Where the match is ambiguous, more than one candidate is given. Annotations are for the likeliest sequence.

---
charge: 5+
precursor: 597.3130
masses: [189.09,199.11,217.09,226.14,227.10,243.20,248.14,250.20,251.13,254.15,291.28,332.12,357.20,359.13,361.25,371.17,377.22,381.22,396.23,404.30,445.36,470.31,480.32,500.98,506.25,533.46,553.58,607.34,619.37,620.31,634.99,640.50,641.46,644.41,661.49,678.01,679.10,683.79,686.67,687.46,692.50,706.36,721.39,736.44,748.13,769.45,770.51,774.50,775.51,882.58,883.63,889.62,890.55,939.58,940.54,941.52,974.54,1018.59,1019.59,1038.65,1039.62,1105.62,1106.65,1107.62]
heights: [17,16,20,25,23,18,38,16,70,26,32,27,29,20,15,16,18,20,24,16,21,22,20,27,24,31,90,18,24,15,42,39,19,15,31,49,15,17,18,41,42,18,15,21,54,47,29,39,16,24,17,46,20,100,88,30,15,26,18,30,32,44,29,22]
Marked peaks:
m/z 291.28: y2
m/z 377.22: b3-H2O
m/z 404.30: y3
m/z 445.36: y7++
m/z 506.25: b4-H2O
m/z 533.46: y4
m/z 553.58: y9++
m/z 619.37: b5-H2O or y15+++
m/z 634.99: y10++
m/z 644.41: y5-NH3
m/z 661.49: y5
m/z 692.50: y11++
m/z 736.44: b12++
m/z 774.50: y6
m/z 775.51: y6 isotope
m/z 889.62: y7
m/z 890.55: y7 isotope
m/z 939.58: b15++
m/z 1018.59: y8
m/z 1019.59: y8 isotope
m/z 1038.65: b17-H2O++
m/z 1105.62: y9
m/z 1106.65: y9 isotope
First choice: EK(+8.01)EELELLK(+8.01)EDVQDYSEDLQEIK(+8.01)K(+8.01)
P(correct): 99%
Mods: a heavy SILAC label on K2, a heavy SILAC label on K9, a heavy SILAC label on K23 and a heavy SILAC label on K24 | Precursor mass error: +0.4 ppm | Matched intensity: 41% | Bond coverage: 11 of 23 | Protein's organism: Homo sapiens | Measured neutral mass: 2981.529 Da

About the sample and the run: The sample comes from Homo sapiens. Data acquired on Orbitrap Fusion. Expect fragment mass errors of up to 0.5 m/z.